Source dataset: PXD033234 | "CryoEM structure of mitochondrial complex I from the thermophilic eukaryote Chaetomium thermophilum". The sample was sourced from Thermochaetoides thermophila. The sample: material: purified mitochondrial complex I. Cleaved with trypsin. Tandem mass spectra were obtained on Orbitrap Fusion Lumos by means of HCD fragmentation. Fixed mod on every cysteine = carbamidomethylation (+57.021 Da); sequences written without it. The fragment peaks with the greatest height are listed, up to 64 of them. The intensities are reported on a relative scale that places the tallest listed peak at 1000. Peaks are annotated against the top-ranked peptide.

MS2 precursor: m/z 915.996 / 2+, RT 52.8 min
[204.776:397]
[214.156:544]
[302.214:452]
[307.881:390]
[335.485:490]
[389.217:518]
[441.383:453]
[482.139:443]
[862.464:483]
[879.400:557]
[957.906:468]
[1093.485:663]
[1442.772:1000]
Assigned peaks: b3 = 389.217; b13 = 1442.772; a2 = 214.156
Leading candidate: QLFPNTSELALDLLEK
Confidence in the match: low
Also possible: none in contention
Neutral mass: 1829.977 Da